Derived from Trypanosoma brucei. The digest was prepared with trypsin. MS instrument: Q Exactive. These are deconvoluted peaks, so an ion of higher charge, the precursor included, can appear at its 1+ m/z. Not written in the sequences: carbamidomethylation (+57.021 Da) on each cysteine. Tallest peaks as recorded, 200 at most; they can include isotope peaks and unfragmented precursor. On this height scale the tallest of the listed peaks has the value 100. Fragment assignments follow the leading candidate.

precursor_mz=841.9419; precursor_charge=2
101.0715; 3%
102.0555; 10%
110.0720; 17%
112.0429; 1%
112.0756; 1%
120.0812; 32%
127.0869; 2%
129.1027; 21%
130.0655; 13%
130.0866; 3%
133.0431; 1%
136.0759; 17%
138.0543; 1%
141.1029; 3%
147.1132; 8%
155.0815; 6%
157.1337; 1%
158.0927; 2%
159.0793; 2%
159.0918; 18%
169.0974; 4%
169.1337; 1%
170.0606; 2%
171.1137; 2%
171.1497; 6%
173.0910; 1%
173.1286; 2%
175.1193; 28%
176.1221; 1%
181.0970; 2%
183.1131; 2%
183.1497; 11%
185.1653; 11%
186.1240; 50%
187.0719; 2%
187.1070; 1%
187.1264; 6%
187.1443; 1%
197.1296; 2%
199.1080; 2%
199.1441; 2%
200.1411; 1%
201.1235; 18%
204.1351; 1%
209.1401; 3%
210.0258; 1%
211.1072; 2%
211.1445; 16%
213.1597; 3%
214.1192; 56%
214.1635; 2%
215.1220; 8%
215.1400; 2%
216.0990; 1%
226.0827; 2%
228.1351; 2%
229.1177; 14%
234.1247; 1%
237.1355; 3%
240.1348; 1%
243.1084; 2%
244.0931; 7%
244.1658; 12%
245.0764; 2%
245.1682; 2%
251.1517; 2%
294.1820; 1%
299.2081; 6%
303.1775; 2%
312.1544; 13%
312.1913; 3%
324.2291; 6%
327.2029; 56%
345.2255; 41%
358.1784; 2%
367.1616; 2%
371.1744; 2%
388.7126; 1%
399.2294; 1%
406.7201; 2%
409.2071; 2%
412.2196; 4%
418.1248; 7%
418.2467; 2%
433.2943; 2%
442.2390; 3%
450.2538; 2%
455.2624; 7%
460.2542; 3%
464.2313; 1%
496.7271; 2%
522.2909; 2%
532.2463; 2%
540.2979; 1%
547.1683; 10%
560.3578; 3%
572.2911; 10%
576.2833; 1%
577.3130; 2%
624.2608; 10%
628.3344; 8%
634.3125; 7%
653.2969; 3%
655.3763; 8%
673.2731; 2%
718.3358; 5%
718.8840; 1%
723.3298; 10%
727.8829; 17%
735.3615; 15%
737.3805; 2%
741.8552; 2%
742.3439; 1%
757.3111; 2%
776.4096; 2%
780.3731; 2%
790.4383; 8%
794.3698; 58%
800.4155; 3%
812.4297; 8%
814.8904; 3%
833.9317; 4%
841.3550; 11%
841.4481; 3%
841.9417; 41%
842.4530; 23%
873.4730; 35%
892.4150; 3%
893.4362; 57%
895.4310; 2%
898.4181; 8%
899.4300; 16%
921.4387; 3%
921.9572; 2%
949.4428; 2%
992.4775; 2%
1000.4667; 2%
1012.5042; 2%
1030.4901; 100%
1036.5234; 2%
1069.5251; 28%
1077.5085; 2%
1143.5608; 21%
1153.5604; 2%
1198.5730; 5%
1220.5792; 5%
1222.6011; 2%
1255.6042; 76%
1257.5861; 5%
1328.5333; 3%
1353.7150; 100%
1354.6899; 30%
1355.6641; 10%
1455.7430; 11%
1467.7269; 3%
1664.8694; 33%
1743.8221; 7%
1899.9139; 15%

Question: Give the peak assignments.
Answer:
y1+: 175.1193
y4+: 464.2313
y5+: 624.2608
y6+: 723.3298
y7+: 794.3698
y8+: 893.4362
y9+: 1030.4901
y10+: 1143.5608
y10++: 572.2911
y12+: 1353.7150
y13++: 727.8829
b2+: 229.1177
b5+: 540.2979
b7+: 790.4383
y1-NH3+: 158.0927
y13-H2O++: 718.8840
b2-H2O+: 211.1072
b3-H2O+: 312.1544
b4-H2O+: 409.2071
b5-H2O+: 522.2909
a1+: 102.0555
a2+: 201.1235
precursor++: 841.9417
int. TPL-H2O: 294.1820
int. TPL: 312.1913
int. PLL: 324.2291
int. PLLHV: 560.3578
H immonium: 110.0720
C(cam) immonium: 133.0431
y1+ 13C: 176.1221

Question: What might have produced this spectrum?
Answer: EVTPLLHVAVCSAMR (0.99)